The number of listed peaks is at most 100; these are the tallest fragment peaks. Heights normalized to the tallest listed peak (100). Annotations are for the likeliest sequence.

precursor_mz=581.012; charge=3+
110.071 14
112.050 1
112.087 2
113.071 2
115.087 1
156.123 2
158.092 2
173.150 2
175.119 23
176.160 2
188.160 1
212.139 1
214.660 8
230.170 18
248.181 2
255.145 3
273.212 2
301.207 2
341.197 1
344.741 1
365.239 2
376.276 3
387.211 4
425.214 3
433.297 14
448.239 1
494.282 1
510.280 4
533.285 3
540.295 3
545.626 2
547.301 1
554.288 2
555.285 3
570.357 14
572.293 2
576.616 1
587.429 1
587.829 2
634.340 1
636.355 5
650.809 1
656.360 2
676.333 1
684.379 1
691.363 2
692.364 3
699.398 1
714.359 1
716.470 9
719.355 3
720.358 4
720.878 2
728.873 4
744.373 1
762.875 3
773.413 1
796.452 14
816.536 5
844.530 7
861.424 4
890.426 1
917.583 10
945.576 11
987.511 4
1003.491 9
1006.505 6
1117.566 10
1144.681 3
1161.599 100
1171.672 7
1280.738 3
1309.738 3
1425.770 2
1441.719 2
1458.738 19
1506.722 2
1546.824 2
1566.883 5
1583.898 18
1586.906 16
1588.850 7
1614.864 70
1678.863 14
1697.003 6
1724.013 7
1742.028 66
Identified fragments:
230.170: cleaved tag
570.357: y(3)
796.452: y(5)
110.071: immonium H
433.297: y(2)
945.576: b(4)
917.583: a(4)
716.470: b(2)
844.530: b(3)
1171.672: b(6)
816.536: a(3)
376.276: y(1)
699.398: y(4)
587.429: b(1)
341.197: y(4)-H2O++
Proposed peptides:
- (+229.16)-K(+229.16)EQTPEHGK(+229.16) (confidence 0.99)
Modified residues: a TMT 6/10/11-plex tag on the N-terminus, a TMT 6/10/11-plex tag on K1 and a TMT 6/10/11-plex tag on K9 | Calculated monoisotopic mass: 1740.0139 Da | Share of listed intensity explained: 21% | Cleavages seen: 8 of 8 | Protein: Ribosomal L1 domain-containing protein 1 (RSL1D1, O76021) | Position in protein: 337-345 | Precursor neutral mass: 1740.014 Da | Residues whose order the peaks leave open: none

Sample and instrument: The sample was obtained from Homo sapiens. Experimental condition: material: esophageal biopsy; multiplexed: Barrett's esophagus, paired adjacent normal and non-Barrett's control biopsies. enzyme=trypsin. Spectra from Q Exactive HF-X. These are deconvoluted peaks, so an ion of higher charge, the precursor included, can appear at its 1+ m/z.